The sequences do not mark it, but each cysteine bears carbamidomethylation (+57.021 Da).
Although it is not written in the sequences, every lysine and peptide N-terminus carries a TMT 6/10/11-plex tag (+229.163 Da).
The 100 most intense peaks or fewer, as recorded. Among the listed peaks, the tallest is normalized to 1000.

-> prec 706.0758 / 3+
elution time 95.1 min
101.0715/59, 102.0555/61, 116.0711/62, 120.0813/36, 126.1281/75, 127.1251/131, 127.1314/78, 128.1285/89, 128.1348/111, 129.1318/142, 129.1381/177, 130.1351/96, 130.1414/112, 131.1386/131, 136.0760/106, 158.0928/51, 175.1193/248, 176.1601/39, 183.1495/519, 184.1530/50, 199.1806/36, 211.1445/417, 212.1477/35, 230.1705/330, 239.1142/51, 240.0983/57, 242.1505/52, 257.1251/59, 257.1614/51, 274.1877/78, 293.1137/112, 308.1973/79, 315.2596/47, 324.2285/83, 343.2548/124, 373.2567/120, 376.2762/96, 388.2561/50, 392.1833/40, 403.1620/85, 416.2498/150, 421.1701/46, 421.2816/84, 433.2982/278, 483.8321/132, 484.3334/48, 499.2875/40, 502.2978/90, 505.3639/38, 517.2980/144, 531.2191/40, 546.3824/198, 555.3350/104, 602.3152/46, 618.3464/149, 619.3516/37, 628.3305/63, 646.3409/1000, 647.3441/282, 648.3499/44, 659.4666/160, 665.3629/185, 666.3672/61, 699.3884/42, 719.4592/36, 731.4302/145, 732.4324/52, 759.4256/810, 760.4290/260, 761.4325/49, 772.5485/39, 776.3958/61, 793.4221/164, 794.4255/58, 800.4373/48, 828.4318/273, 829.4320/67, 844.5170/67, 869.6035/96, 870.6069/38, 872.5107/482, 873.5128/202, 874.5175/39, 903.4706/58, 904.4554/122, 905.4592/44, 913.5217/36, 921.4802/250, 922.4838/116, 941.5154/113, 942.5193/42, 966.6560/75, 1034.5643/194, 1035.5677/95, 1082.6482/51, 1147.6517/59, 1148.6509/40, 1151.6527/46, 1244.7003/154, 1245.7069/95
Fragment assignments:
mz,ion
175.1193,y1 +R
274.1877,y2 +V
373.2567,y3 +V
502.2978,y4 +E
665.3629,y5 +Y
793.4221,y6 +Q
921.4802,y7 +Q
1034.5643,y8 +I
1147.6517,y9 +L
1244.7003,y10 +P
416.2498,b1 +W
517.2980,b2 +T
646.3409,b3 +E
759.4256,b4 +L
872.5107,b5 +L
1082.6482,b7 +PL
158.0928,y1-NH3
257.1614,y2-NH3
776.3958,y6-NH3
903.4706,y7-H2O
904.4554,y7-NH3
499.2875,b2-H2O
628.3305,b3-H2O
388.2561,a1
618.3464,a3
731.4302,a4
844.5170,a5
183.1495,int(LP-CO)
211.1445,int(LP)
242.1505,int(IQ)
257.1251,int(QQ)
293.1137,int(YE)
324.2285,int(LLP)
392.1833,int(YEV)
403.1620,int(QYE-H2O)
421.1701,int(QYE)
101.0715,Imm-Q
102.0555,Imm-E
136.0760,Imm-Y
230.1705,tag ion
126.1281,tag reporter
127.1251,tag reporter
127.1314,tag reporter
128.1285,tag reporter
128.1348,tag reporter
129.1318,tag reporter
129.1381,tag reporter
130.1351,tag reporter
130.1414,tag reporter
131.1386,tag reporter
184.1530,int(LP-CO) 13C
212.1477,int(LP) 13C
619.3516,a3 13C
647.3441,b3 13C
648.3499,b3 13C2
666.3672,y5 13C
732.4324,a4 13C
760.4290,b4 13C
761.4325,b4 13C2
794.4255,y6 13C
873.5128,b5 13C
874.5175,b5 13C2
905.4592,y7-NH3 13C
922.4838,y7 13C
1035.5677,y8 13C
1148.6509,y9 13C
1245.7069,y10 13C
Proposed sequence: WTELLPLIQQYEVVR, 0.99
Mods: only the fixed ones
Molecular formula: C97[13C]4H159N22[15N]O26
Theoretical neutral mass: 2115.1931 Da
Error: +5.9 ppm
Explained intensity: 78%
Bond coverage: 14 of 14
Species: Mus musculus

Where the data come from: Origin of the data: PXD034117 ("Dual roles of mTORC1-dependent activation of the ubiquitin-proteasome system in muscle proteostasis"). Organism of origin: Mus musculus. The protein sample was treated with trypsin for digestion. MS/MS acquired on Q Exactive HF.